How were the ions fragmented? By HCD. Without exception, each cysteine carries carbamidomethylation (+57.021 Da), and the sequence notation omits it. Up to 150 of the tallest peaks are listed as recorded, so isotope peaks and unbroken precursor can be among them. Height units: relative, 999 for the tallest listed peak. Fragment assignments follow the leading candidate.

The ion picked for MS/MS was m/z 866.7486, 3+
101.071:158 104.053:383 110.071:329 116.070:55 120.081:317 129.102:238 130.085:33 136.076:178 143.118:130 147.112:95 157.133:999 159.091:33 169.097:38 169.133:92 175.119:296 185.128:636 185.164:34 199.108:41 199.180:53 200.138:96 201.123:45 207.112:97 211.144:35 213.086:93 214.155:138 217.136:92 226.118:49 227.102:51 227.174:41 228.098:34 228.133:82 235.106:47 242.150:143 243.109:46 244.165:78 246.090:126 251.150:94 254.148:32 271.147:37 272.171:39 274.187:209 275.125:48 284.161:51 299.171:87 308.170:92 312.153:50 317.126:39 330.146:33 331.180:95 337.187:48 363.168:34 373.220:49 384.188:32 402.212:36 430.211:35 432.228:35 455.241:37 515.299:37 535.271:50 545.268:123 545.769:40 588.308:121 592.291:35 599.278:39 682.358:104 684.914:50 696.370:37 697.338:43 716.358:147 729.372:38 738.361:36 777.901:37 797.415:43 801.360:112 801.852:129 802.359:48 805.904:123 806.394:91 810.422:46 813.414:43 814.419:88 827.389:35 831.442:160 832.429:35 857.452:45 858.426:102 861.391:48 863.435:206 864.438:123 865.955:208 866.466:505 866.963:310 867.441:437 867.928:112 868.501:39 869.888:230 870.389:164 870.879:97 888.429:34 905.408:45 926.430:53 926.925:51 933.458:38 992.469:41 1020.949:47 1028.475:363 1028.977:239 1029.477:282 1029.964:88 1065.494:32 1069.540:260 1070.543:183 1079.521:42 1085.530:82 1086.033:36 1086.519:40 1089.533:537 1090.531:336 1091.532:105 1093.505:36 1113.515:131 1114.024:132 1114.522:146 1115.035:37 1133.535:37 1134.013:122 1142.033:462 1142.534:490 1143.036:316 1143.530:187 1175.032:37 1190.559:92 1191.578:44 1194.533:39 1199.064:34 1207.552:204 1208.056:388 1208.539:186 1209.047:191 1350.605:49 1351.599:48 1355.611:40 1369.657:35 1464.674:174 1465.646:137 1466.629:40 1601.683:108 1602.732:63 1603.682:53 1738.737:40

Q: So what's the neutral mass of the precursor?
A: 2597.224 Da; that is (m/z − 1.00728) times 3.

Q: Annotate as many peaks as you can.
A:
175.119 y1 +R
274.187 y2 +V
588.308 y5 +ANE
716.358 y6 +Q
863.435 y7 +F
432.228 y7²⁺
992.469 y8 +E
1089.533 y9 +P
545.268 y9²⁺
1190.559 y10 +T
1350.605 y11 +C
801.360 y13²⁺ +HN
869.888 y14²⁺ +H
926.430 y15²⁺ +I
1028.475 y17²⁺ +GF
1113.515 y19²⁺ +GI
1142.033 y20²⁺ +G
1207.552 y21²⁺ +M
185.128 b2 +AL
430.211 b5 +MGG
1133.535 y20-NH3²⁺
729.372 b8-H2O
157.133 a2
199.108 internal-TP
227.102 internal-PE
228.133 internal-GGI
246.090 internal-MGG
251.150 internal-IH
275.125 internal-HH
455.241 internal-GFIH
101.071 imm Q
104.053 imm M
110.071 imm H
120.081 imm F
545.769 y9²⁺+i
864.438 y7+i
870.389 y14²⁺+i
926.925 y15²⁺+i
1028.977 y17²⁺+i
1029.477 y17²⁺+2i
1090.531 y9+i
1091.532 y9+2i
1114.024 y19²⁺+i
1114.522 y19²⁺+2i
1142.534 y20²⁺+i
1143.036 y20²⁺+2i
1143.530 y20²⁺+3i
1208.056 y21²⁺+i
1351.599 y11+i

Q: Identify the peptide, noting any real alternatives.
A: ALMGGIGFIHHNCTPEFQANEVR
P(correct): 0.99
Probably mixed in: SFQNWPDYAHLTPR, charge 2, m/z 866.41; its peaks: b2 235.106, y2 272.171, b3 363.168, y3 373.220, y9 1069.540, y11 1369.657